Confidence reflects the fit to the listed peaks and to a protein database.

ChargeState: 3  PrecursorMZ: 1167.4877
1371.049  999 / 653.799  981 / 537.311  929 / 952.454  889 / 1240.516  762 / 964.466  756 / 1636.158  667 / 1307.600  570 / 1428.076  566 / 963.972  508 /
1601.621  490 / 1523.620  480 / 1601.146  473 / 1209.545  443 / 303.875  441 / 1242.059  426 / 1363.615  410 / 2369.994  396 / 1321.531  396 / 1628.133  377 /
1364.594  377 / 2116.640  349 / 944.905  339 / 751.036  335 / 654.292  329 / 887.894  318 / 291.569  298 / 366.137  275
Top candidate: TQAGC(cam)EITC(cam)PDN(deam)SHYELC(cam)GPPC(cam)PASC(cam)PPPAR (80%); else none of these (20%)
Neutral mass: 3499.441 Da
Annotated peaks: 537.31 -> y5, 952.45 -> y9, 1209.55 -> y11, 653.80 -> y12^2+, 1363.62 -> y13, 1523.62 -> y14, 1240.52 -> y22^2+, 1371.05 -> y24^2+, 1636.16 -> y29^2+, 1628.13 -> b29^2+

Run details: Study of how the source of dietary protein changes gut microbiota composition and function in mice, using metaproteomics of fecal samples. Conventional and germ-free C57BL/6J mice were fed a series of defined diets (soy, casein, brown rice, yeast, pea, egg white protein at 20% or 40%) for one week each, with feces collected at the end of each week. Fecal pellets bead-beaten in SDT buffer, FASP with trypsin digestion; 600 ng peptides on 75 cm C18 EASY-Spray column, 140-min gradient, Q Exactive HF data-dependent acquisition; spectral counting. Conditions of this sample: strain: C57BL/6J; material: feces; treatment: 20% casein protein diet. Digestion enzyme: trypsin. The measurements used Q Exactive HF as the mass spectrometer and HCD for fragmentation.